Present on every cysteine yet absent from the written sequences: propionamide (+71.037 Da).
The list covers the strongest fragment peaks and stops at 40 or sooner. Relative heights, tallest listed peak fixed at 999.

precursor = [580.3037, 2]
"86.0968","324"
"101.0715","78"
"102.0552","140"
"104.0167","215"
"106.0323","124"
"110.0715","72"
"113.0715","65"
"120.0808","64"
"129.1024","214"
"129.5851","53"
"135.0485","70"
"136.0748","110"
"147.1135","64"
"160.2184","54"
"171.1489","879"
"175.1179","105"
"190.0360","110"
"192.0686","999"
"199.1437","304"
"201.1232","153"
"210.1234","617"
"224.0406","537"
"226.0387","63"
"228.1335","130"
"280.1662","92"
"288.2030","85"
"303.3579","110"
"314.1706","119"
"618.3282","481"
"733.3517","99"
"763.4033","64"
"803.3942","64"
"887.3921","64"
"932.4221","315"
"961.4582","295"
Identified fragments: 147.1135 -> y1+ +K, 618.3282 -> y5+, 733.3517 -> y6+ +D, 961.4582 -> y8+ +DL, 199.1437 -> b2+ +VV, 314.1706 -> b3+ +D, 129.1024 -> y1-H2O+, 171.1489 -> a2+, 86.0968 -> imm L/I
Proposed sequence: VVDLDPCLSK, probability 99%
Modifications: only the fixed ones
Precursor error: -2.3 ppm
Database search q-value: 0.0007
Source protein: FAT atypical cadherin 1 (Fat1, A0A1L1SQU7)
Position in protein: 4361-4370
Neutral mass: 1158.593 Da
Order not shown by the fragments: P6-S9

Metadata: The sample originates from Mus musculus. The sample: strain: NIH-3T3; material: fibroblast cells; treatment: retroviral transduction of ARHGAP36-LAP; time: 24 hours after transduction; medium: DMEM with 10% calf serum; extract: LAP tandem affinity purification (anti-GFP and S-protein beads), on-bead digest. Protease: trypsin.